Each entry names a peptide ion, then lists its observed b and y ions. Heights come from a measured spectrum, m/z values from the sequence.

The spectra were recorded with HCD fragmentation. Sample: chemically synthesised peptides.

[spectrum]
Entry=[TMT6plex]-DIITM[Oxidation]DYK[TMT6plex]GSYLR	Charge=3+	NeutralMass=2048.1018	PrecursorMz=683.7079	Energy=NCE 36
|mz|Int. %|ion|
|---|---|---|
|175.1190|77|y1|
|288.2030|3|y2|
|345.1971|35|b1|
|451.2664|3|y3|
|458.2812|26|b2|
|476.7925|3|y6²⁺|
|538.2984|2|y4|
|558.3242|100|y7²⁺|
|571.3653|23|b3|
|595.3198|8|y5|
|615.8376|6|y8²⁺|
|672.4130|8|b4|
|739.8792|2|y10²⁺|
|796.4212|2|y11²⁺|
|799.9286|2|b10²⁺|
|852.9633|2|y12²⁺|
|934.4753|3|b6|
|938.0023|3|b12²⁺|

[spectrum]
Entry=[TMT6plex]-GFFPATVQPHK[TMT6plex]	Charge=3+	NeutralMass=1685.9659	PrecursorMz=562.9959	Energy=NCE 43
|mz|Int. %|ion|
|---|---|---|
|257.1710|39|y2²⁺|
|287.1917|7|b1|
|305.6974|11|y3²⁺|
|376.2757|68|y1|
|434.2601|43|b2|
|513.3347|42|y2|
|581.3285|100|b3|
|610.3874|45|y3|
|678.3813|5|b4|
|749.4184|28|b5|
|850.4661|20|b6|
|949.5345|3|b7|
|1077.5930|1|b8|

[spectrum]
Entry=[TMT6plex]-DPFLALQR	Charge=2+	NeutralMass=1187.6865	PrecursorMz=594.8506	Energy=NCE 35
|mz|Int. %|ion|
|---|---|---|
|175.1190|40|y1|
|303.1775|4|y2|
|345.1971|100|b1|
|416.2616|2|y3|
|422.7556|1|y7²⁺|
|442.2499|2|b2|
|487.2987|4|y4|
|589.3184|8|b3|
|600.3828|3|y5|
|702.4024|9|b4|
|747.4512|1|y6|
|773.4395|14|b5|
|844.5040|41|y7|
|886.5236|6|b6|
|1014.5822|3|b7|

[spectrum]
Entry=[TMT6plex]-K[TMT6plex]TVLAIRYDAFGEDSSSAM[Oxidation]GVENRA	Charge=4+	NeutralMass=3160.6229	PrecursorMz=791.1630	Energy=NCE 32
|mz|Int. %|ion|
|---|---|---|
|246.1561|3|y2|
|294.2177|9|b1²⁺|
|344.7415|3|b2²⁺|
|360.1990|21|y3|
|394.2757|12|b3²⁺|
|396.6871|12|y7²⁺|
|414.2884|3|b7³⁺|
|432.2056|3|y8²⁺|
|450.8178|6|b4²⁺|
|475.7216|3|y9²⁺|
|489.2416|35|y4|
|506.9851|50|b9³⁺|
|530.6642|3|b10³⁺|
|588.3100|9|y5|
|598.6941|3|b12³⁺|
|620.9289|3|b7²⁺|
|641.7083|24|b13³⁺|
|645.3315|76|y6|
|680.0507|100|b14³⁺|
|709.0613|53|b15³⁺|
|738.0720|35|b16³⁺|
|759.9741|12|b9²⁺|
|767.0826|29|b17³⁺|
|790.7617|65|b18³⁺|
|792.3669|32|y7|
|795.4926|6|b10²⁺|
|839.7735|15|b19³⁺|
|863.4040|18|y8|
|869.0268|9|b11²⁺|
|897.5375|6|b12²⁺|
|950.4360|18|y9|
|962.0588|15|b13²⁺|
|1019.5723|24|b14²⁺|
|1037.4680|9|y10|
|1063.0884|12|b15²⁺|
|1106.6044|18|b16²⁺|
|1124.5001|12|y11|
|1150.1204|9|b17²⁺|
|1185.6389|12|b18²⁺|

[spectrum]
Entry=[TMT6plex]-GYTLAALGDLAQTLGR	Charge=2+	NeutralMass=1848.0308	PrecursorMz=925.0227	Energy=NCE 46
|mz|Int. %|ion|
|---|---|---|
|175.1190|54|y1|
|232.1404|18|y2|
|287.1917|86|b1|
|345.2245|18|y3|
|446.2722|14|y4|
|450.2550|77|b2|
|522.2958|3|y10²⁺|
|551.3027|100|b3|
|574.3307|7|y5|
|593.3329|4|y12²⁺|
|645.3679|12|y6|
|664.3867|78|b4|
|735.4238|94|b5|
|758.4519|66|y7|
|806.4610|69|b6|
|873.4789|4|y8|
|919.5450|10|b7|
|930.5003|8|y9|
|976.5665|4|b8|
|1043.5844|5|y10|
|1091.5934|35|b9|
|1114.6215|7|y11|
|1185.6586|7|y12|
|1204.6775|2|b10|
|1275.7146|2|b11|
|1298.7427|4|y13|
|1399.7904|2|y14|
|1674.9264|1|b15|

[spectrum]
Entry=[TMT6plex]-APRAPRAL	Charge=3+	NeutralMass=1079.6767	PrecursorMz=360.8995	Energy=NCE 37
|mz|Int. %|ion|
|---|---|---|
|132.1019|15|y1|
|203.1390|3|y2|
|228.6501|4|y4²⁺|
|277.6842|37|b3²⁺|
|301.2073|100|b1|
|313.2028|19|b4²⁺|
|342.2192|4|y6²⁺|
|359.2401|9|y3|
|361.7292|6|b5²⁺|
|390.7456|15|y7²⁺|
|456.2929|48|y4|
|527.3300|30|y5|

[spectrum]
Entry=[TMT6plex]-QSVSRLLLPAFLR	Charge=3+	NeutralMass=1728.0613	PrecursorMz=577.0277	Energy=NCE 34
|mz|Int. %|ion|
|---|---|---|
|175.1190|100|y1|
|394.2348|100|b5²⁺|
|563.8609|100|b8²⁺|
|603.3613|100|y5|
|647.9059|100|b10²⁺|
|721.4401|100|b11²⁺|
|777.9821|50|b12²⁺|